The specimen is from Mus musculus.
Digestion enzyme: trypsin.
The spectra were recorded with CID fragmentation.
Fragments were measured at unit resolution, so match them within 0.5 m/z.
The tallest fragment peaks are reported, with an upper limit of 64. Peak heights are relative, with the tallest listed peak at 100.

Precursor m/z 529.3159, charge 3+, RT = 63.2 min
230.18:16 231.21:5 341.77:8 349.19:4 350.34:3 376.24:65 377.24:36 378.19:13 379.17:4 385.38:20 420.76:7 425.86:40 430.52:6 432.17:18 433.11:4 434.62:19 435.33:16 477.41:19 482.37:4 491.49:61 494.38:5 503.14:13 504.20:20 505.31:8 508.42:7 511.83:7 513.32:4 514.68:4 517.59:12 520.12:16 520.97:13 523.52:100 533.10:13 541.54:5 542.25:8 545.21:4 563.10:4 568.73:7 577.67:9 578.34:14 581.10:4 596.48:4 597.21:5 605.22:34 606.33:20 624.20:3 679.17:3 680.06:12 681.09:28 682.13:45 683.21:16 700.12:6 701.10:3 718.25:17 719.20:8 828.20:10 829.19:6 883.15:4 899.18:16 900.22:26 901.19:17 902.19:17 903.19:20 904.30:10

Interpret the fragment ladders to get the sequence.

With a charge of 3+, the precursor at m/z 529.3159 amounts to 1584.926 Da as a neutral molecule.

y-ion series, C-terminus onward, starting at 19.018 (water plus a proton):
y1 376.24: +357.22 = K(+229.16)
y2 504.20: +127.96 = Q
y3 605.22: +101.02 = T
y4 718.25: +113.03 = L/I
Between the last y ion and the whole peptide (MH+): 867.68 = a stretch that the mass alone does not identify

The b series is read from the N-terminus and starts from a proton (1.007):
b2 432.17: +431.16 = perhaps A + M, or D + S, or T + T, after taking off the terminal +229.16 (order unknown)
b3 545.21: +113.04 = L/I
b4 682.13: +136.92 = H

Given the precursor mass, the b ion at 682.13 and the y ion at 718.25 break bonds that are 186.56 apart: perhaps W, or A + D, or E + G, or S + V (order unknown)

The steps fix [431.16 Da]LH[186.56 Da]LTQK[TMT6plex], where a mass stands for residues that they leave open. Any L could be I.

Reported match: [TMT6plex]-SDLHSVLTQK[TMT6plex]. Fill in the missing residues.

Gap 431.16 -> [TMT6plex]-SD (431.222)
Gap 186.56 -> SV (186.100)
Peptide mass: 1584.924 Da (calculated).

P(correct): 99%
Assigned peaks: 376.24 is y1, 385.38 is b5++, 425.86 is b6-H2O++, 432.17 is b2, 433.11 is b2 M+1, 434.62 is b6++, 491.49 is b7++, 504.20 is y2, 505.31 is y2 M+1, 523.52 is precursor-H2O+++, 545.21 is b3, 578.34 is y8++, 605.22 is y3, 682.13 is b4, 683.21 is b4 M+1, 718.25 is y4, 719.20 is y4 M+1